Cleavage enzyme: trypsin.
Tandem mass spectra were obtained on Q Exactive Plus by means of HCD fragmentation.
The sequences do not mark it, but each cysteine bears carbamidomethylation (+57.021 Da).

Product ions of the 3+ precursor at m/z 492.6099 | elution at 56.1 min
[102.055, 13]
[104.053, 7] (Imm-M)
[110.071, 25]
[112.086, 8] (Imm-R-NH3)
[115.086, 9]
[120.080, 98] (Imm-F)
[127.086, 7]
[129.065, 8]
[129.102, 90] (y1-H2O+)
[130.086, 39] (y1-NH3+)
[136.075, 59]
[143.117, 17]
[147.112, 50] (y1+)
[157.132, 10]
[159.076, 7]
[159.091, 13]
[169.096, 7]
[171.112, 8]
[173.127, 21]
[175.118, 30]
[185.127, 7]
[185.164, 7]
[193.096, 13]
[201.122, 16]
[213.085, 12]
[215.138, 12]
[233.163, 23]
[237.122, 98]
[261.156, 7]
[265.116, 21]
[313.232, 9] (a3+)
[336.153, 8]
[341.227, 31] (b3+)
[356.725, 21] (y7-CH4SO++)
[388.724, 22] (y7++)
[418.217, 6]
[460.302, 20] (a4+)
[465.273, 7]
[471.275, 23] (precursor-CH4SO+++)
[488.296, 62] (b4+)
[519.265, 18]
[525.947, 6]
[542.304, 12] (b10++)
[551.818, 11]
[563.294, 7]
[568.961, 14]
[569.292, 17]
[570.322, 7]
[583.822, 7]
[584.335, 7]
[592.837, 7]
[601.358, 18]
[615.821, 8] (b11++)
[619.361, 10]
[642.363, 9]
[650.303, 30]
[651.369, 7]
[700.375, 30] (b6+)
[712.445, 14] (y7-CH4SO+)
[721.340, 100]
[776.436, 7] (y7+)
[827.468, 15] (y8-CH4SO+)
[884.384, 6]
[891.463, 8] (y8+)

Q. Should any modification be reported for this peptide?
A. Yes. To report: deamidation on N6 and oxidation on M11.

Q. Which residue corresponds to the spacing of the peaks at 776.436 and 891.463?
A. Here the gap is 115.027, a match for asparagine (N) with deamidation with its residue mass of 115.027.

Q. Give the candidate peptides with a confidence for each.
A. RAIFPN[+0.9840]GGLRM[+15.9949]VK
Estimated probability: 0.99

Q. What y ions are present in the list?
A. y1, y7 and y8.

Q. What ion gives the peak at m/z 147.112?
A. Ion y1+ is the peak at m/z 147.112: the last residue (K), charge 1+.